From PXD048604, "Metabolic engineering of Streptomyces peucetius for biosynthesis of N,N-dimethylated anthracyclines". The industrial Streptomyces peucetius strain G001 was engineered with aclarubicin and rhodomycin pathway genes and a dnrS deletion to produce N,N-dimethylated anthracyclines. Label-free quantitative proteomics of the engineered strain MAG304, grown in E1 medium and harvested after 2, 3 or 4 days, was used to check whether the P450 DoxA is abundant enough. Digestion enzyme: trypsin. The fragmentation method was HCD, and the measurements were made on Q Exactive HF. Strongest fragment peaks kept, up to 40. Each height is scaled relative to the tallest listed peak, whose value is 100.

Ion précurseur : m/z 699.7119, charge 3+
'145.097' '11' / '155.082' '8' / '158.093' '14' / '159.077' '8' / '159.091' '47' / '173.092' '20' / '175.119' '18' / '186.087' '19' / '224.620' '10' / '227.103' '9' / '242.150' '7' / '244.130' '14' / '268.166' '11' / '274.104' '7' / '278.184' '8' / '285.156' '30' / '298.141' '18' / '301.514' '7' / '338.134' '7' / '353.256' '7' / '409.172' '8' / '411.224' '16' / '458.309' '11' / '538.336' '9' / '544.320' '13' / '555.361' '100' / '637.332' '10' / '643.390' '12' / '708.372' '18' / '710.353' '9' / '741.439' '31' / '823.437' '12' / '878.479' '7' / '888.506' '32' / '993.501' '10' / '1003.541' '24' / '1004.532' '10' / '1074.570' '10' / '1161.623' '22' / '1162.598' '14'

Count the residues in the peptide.
Its length is 19 residues.

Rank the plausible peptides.
NAVQPEALLSADFWPGLIR - 99%

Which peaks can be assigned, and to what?
555.361,y5
159.091,imm(W)
888.506,y7
741.439,y6
285.156,b3
1003.541,y8
1161.623,y10
186.087,b2
175.119,y1
298.141,internal PEA
411.224,internal PEAL
158.093,a2
823.437,b8
268.166,internal PGL
458.309,y4
1074.570,y9
538.336,y5-17
227.103,internal PE
710.353,b7
159.077,internal SA
278.184,y5(2+)
155.082,internal PG
274.104,internal SAD

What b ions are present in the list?
b2, b3, b7 and b8.

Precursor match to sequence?
From the calculated m/z, 699.7091, an error of +4.0 ppm follows.

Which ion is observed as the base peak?
The annotation at m/z 555.361 is y5, which stands for the last 5 residues (PGLIR), charge 1+.